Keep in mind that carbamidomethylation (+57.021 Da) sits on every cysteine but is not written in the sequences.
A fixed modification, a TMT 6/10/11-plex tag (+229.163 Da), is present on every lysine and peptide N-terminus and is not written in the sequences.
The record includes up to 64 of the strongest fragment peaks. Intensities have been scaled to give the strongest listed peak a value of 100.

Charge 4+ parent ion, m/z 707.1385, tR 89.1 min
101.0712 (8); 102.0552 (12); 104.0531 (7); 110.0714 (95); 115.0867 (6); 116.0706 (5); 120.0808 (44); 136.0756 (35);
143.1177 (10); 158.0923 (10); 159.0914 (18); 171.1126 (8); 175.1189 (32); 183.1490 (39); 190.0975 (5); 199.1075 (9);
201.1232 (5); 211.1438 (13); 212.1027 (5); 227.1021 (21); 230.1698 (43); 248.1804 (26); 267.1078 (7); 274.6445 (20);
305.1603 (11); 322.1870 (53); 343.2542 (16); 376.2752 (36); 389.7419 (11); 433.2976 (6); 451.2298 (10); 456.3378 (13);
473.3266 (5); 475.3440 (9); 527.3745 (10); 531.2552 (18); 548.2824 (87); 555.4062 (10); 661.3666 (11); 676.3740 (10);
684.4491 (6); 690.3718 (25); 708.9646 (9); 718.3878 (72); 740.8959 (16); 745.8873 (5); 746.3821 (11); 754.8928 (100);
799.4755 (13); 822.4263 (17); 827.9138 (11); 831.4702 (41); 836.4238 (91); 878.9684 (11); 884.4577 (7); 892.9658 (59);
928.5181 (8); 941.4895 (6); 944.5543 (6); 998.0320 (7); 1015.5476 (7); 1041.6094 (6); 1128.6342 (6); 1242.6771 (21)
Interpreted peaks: 102.0552 (imm. E), 110.0714 (imm. H), 120.0808 (imm. F), 136.0756 (imm. Y), 143.1177 (LG-CO internal), 158.0923 (y1-NH3), 171.1126 (LG internal), 175.1189 (y1), 183.1490 (LP-CO internal), 199.1075 (PE-CO internal), 201.1232 (SL internal), 211.1438 (LP internal), 227.1021 (PE internal), 230.1698 (whole tag), 267.1078 (HE internal), 274.6445 (y4²⁺), 305.1603 (y2-NH3), 322.1870 (y2), 343.2542 (b1), 451.2298 (y3), 456.3378 (b2), 531.2552 (y4-NH3), 548.2824 (y4), 555.4062 (b3), 661.3666 (y5), 684.4491 (b4), 690.3718 (b10²⁺), 718.3878 (y6), 745.8873 (b11-H2O²⁺), 746.3821 (b11-NH3²⁺), 754.8928 (b11²⁺), 799.4755 (b5), 827.9138 (b12-NH3²⁺), 831.4702 (y7), 836.4238 (b12²⁺), 884.4577 (b13-NH3²⁺), 892.9658 (b13²⁺), 928.5181 (b6), 941.4895 (b14²⁺), 944.5543 (y8), 998.0320 (b15²⁺), 1015.5476 (b7), 1041.6094 (y9), 1128.6342 (b8), 1242.6771 (b9)
Best hit: LIVEDESLNHEYLPILGLPEFR
Confidence: very strong, 99%
PTMs: only the fixed ones
Elemental formula: C128[13C]4H206N29[15N]O38
Calculated monoisotopic mass: 2824.5214 Da
Intensity explained: 84%
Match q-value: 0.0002
Precursor neutral mass: 2824.525 Da

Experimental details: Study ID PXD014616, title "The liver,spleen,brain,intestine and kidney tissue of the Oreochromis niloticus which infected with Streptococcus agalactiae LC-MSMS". This sample is of Oreochromis niloticus niloticus origin. Nile tilapia were infected with a virulent Streptococcus agalactiae strain (HN016) or its attenuated passage-derived strain (YM001), alongside uninfected controls, to study how the pathogen causes acute meningitis. Host tissues were analysed by TMT-labelled quantitative proteomics with high-pH peptide fractionation. Sample details: fraction: 10. Peptides were produced with trypsin as the protease. Note that the data were acquired on Q Exactive with HCD fragmentation.